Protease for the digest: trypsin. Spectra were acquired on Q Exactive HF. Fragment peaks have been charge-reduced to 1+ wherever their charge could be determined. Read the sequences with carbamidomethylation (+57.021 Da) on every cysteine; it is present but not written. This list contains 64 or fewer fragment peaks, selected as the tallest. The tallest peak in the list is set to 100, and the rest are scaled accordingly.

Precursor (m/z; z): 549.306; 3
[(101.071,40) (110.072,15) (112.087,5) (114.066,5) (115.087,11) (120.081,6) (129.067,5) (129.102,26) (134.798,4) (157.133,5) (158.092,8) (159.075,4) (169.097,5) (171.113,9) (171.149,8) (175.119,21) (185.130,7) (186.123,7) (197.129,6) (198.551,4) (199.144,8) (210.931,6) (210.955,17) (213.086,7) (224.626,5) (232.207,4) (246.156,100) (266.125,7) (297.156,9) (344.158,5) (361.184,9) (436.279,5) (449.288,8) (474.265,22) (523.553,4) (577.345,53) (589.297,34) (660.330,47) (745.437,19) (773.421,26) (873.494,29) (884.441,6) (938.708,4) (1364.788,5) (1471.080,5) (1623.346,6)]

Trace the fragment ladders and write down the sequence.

Taking the precursor at m/z 549.306 with its charge of 3+, we get a neutral mass of 1644.896 Da.

y series, C-terminal residue first, counted from water plus a proton (19.018):
y1 175.119: +156.101 = R
y2 246.156: +71.037 = A
y3 361.184: +115.028 = D
y4 474.265: +113.081 = L/I
y5 589.297: +115.032 = D
y6 660.330: +71.033 = A
y7 773.421: +113.091 = L/I
Final y -> MH+: 872.48 = a gap, not read here

b ions read from the N-terminal end; the starting point is a proton (1.007):
b2 199.144: +198.137 = possibly V + V
b4 449.288: +250.144 = a gap (could be H + L/I, in either order)
b 577.345: +128.057 = a gap (could be Q, or A + G, in either order)
b 745.437: +168.092 = a gap (could be A + P, in either order)
b 873.494: +128.057 = Q

Result: [gap 198.137][gap 250.144][gap 128.057][gap 168.092]QLADLDAR, incomplete where a mass is shown. Mass does not tell L from I, so L stands for either.

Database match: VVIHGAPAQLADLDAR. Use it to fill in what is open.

Gap 198.137 -> VV (198.137)
Gap 250.144 -> IH (250.143)
Gap 128.057 -> GA (128.059)
Gap 168.092 -> PA (168.090)
The peptide's calculated mass is 1644.895 Da.

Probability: 99%
Annotated peaks: {"y2": 246.156, "b6": 577.345, "y6": 660.330, "immonium Q": 101.071, "y5": 589.297, "b9": 873.494, "y7": 773.421, "y4": 474.265, "y1": 175.119, "b8": 745.437, "immonium H": 110.072, "y3": 361.184, "int. PAQ": 297.156, "a2": 171.149, "b2": 199.144, "y1-NH3": 158.092, "b4": 449.288, "int. HGA": 266.125, "int. LA": 185.130, "y8-NH3": 884.441, "int. LA-CO": 157.133, "immonium R-NH3": 112.087, "int. GA": 129.067, "int. AP": 169.097, "y3-NH3": 344.158}